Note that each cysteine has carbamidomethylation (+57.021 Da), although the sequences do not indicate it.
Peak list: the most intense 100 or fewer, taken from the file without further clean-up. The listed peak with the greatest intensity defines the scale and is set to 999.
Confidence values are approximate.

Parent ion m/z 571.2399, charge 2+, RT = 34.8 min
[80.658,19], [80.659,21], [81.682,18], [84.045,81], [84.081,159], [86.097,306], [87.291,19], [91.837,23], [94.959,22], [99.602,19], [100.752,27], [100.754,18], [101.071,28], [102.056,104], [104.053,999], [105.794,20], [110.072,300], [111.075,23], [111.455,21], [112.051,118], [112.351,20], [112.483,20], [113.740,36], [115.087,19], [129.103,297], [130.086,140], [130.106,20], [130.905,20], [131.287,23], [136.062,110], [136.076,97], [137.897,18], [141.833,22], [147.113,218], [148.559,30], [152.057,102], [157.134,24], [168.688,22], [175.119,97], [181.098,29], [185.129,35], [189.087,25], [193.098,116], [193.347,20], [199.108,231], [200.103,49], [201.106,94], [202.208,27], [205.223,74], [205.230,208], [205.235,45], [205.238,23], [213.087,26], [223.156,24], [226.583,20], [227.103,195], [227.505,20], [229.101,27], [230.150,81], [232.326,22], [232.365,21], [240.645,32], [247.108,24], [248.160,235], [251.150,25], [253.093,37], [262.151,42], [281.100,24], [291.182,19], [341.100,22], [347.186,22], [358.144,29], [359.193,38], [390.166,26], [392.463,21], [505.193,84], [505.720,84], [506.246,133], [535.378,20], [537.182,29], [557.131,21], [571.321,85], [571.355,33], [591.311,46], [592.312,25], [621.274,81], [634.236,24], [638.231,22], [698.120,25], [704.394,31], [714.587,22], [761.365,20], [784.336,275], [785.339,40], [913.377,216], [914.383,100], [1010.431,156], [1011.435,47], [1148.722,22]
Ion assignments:
- 147.113: y1
- 248.160: y2
- 506.246: y4
- 621.274: y5
- 784.336: y6
- 913.377: y7
- 1010.431: y8
- 505.720: y8²⁺
- 229.101: b2
- 358.144: b3
- 129.103: y1-H2O
- 130.086: y1-NH3
- 230.150: y2-H2O
- 359.193: y3-H2O
- 201.106: a2
- 199.108: internal PE-CO
- 227.103: internal PE
- 390.166: internal PEY
- 505.193: internal PEYD
- 537.182: internal EYDE
- 634.236: internal PEYDE
- 84.045: imm E-H2O
- 84.081: imm K-NH3
- 102.056: imm E
- 104.053: imm M
- 136.076: imm Y
- 130.106: y1-H2O 13C
- 785.339: y6 13C
- 914.383: y7 13C
- 1011.435: y8 13C
Putative IDs:
  MPEYDEETK (0.99)
Mods: none
Molecular formula: C48H72N10O20S
Calculated monoisotopic mass: 1140.4645 Da
Error: +0.6 ppm
Precursor neutral mass: 1140.465 Da
Residues the ladder does not order: none

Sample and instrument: Digestion of the proteins employed trypsin. Instrument = Q Exactive.